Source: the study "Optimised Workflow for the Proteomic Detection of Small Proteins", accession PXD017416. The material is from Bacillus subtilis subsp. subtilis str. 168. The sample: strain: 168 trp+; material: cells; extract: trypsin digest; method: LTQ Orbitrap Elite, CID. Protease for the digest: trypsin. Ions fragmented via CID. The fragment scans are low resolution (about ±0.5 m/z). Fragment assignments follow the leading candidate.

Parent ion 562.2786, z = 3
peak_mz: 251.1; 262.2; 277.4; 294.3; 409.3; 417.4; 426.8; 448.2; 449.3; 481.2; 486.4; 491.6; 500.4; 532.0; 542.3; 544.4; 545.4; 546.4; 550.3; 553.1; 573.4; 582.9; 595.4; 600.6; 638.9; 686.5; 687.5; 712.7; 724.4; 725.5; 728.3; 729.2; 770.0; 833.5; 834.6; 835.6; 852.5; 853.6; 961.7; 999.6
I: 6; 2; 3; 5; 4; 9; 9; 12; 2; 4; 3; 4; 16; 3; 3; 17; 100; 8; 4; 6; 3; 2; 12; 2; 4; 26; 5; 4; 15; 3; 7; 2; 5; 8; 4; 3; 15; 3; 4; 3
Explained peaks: y2 262.2, y3 409.3, y4 595.4, y5 724.4, y6 852.5, y6²⁺ 426.8, y7 999.6, y7²⁺ 500.4, y9²⁺ 600.6, b4 486.4, b5 573.4, b6 686.5, b7 833.5, b7²⁺ 417.4, b8 961.7, b10²⁺ 638.9, a5 or b9²⁺ 545.4, b6+i 687.5, y5+i 725.5, b7+i 834.6, y6+i 853.6
Ranking:
1) KDEISLFQEWFDK (99%)
Precursor mass error: -0.3 ppm | From protein: Uncharacterized protein YobJ (yobJ, O34774) | Protein positions: 235-247 | Organism: Bacillus subtilis | Precursor neutral mass: 1683.814 Da | Order not fixed by the main ion series: K1-I4, D12-K13